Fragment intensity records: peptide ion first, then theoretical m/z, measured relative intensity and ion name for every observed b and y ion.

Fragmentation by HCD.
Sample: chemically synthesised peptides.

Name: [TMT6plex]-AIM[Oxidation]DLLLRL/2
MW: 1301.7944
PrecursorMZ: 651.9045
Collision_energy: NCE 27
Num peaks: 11
288.203 40 y2
301.207 140 b1
414.291 110 b2
514.371 30 y4
586.357 480 b8++
627.455 999 y5
676.354 769 b4
789.438 60 b5
902.522 110 b6
1002.602 50 y8
1015.606 40 b7

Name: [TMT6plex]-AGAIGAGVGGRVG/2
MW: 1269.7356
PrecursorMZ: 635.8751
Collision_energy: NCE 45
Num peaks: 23
175.108 180 y2
301.174 60 y7++
301.207 649 b1
331.209 120 y3
358.229 470 b2
388.230 90 y4
429.266 999 b3
445.252 160 y5
542.350 380 b4
544.320 80 y6
548.825 110 b11++
599.371 799 b5
601.342 140 y7
670.409 370 b6
672.379 140 y8
727.430 879 b7
729.400 320 y9
826.498 140 b8
842.484 130 y10
883.520 120 b9
913.521 70 y11
940.541 70 b10
970.543 280 y12

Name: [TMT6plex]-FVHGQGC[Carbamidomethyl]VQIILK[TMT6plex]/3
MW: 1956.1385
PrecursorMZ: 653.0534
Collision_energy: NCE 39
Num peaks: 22
307.187 130 b3++
335.697 130 b4++
376.276 999 y1
377.239 160 b1
399.727 350 b5++
428.237 490 b6++
476.307 360 b2
489.360 789 y2
508.253 659 b7++
557.787 240 b8++
602.444 629 y3
613.366 270 b3
621.816 260 b9++
644.386 30 y9++
670.387 160 b4
715.528 270 y4
798.446 60 b5
843.586 120 y5
855.467 60 b6
942.655 30 y6
1015.498 30 b7
1114.567 30 b8

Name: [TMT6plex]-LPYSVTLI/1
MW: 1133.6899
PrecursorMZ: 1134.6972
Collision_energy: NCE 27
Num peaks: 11
245.186 10 y2
343.254 999 b1
346.234 10 y3
440.307 50 b2
532.334 20 y5
603.370 300 b3
690.402 450 b4
789.471 889 b5
792.450 779 y7
890.518 759 b6
1003.603 829 b7

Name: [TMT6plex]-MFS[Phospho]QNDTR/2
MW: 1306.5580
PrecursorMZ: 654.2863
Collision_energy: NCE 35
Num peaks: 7
175.119 120 y1
276.167 999 y2
361.211 120 b1
391.194 10 y3
508.279 60 b2
633.295 40 y5
1032.406 30 b6

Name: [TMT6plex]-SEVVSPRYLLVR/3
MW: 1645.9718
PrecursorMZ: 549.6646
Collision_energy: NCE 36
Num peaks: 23
175.119 999 y1
274.187 60 y2
317.202 60 b1
387.271 90 y3
446.245 420 b2
458.790 120 y7++
492.787 180 b7++
500.355 120 y4
502.306 50 y8++
545.313 699 b3
551.840 40 y9++
574.319 110 b8++
601.374 250 y10++
630.861 390 b9++
644.382 380 b4
663.419 280 y5
665.896 70 y11++
687.403 729 b10++
731.414 250 b5
736.937 400 b11++
916.573 10 y7
1260.715 10 b9
1373.799 20 b10

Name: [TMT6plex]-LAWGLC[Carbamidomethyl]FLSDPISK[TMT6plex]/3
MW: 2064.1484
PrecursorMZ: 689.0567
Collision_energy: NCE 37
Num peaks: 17
337.226 160 y4++
343.254 120 b1
376.276 310 y1
414.291 150 b2
463.308 829 y2
576.392 250 y3
600.371 150 b3
657.392 390 b4
673.445 999 y4
770.476 450 b5
788.472 120 y5
875.504 180 y6
930.507 460 b6
988.588 50 y7
1077.575 190 b7
1190.659 40 b8
1392.718 90 b10

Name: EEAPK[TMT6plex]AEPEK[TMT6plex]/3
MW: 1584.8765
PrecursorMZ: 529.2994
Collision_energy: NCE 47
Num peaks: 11
259.092 280 b2
301.689 110 y3++
376.276 729 y1
505.318 480 y2
580.358 30 y6++
602.371 999 y3
628.884 70 y7++
664.403 20 y8++
731.414 50 y4
784.440 60 b5
802.451 50 y5